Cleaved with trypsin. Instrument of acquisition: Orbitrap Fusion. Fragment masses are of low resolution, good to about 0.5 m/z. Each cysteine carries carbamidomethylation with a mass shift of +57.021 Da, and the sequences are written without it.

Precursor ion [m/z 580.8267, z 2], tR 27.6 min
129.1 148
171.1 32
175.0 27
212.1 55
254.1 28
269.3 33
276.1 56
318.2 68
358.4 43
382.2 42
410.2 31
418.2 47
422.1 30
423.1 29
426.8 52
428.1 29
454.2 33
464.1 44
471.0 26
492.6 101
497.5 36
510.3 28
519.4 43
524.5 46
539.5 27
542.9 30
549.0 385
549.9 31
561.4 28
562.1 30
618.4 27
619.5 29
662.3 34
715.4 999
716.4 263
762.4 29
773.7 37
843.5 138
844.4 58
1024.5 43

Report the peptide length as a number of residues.
Number of residues: 11.

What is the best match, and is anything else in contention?
LGM(ox)KPVTGVSR [very high]

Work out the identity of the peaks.
715.4 -> y7 | 716.4 -> y7 isotope | 843.5 -> y8 | 318.2 -> b3 | 844.4 -> y8 isotope | 524.5 -> y10++ | 519.4 -> y5 | 171.1 -> b2 | 618.4 -> y6

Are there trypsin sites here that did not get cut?
No missed cleavages.